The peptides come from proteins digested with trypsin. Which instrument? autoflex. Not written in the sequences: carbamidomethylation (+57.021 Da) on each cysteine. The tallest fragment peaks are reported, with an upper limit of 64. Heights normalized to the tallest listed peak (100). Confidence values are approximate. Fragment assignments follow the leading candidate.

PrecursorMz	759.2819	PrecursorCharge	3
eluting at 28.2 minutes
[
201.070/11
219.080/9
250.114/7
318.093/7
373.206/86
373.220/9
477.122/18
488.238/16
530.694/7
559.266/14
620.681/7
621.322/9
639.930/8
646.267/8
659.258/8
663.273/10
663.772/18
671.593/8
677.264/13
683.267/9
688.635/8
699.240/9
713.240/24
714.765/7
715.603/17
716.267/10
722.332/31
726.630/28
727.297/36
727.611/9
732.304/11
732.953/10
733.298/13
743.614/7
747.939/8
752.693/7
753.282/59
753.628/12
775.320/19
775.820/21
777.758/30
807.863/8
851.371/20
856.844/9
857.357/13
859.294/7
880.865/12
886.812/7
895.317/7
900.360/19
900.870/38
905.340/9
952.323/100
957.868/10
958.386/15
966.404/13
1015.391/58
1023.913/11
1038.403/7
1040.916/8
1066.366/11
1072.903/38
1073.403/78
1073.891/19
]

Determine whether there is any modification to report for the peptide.
Yes, as follows: phosphorylation on S10.

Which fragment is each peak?
b16^2 (952.323), y3 (373.206), y18^2 iso1 (1073.403), precursor-H2O^3 (753.282), y17^2 (1015.391), y18^2 (1072.903), y6 (722.332), b13^2 (777.758), precursor-H3PO4^3 (726.630), b12^2 (713.240), y13^2 iso1 (775.820), y7 (851.371), y13^2 (775.320), y15^2 (900.360), b4 (477.122), y18^3 (715.603), y4 (488.238), y5 (559.266), y17^3 (677.264), y17-H3PO4^2 (966.404), y18-H3PO4^2 (1023.913), y11^2 (663.273), y16^2 (957.868), y14^2 (856.844), a2 (219.080), y14-H3PO4^2 (807.863), int DDS (318.093), b14^2 (859.294)

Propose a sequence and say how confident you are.
MDDDSYSHHS(+79.97)GLEYADPEK 0.85; or MDDDSYS(+79.97)HHSGLEYADPEK 0.10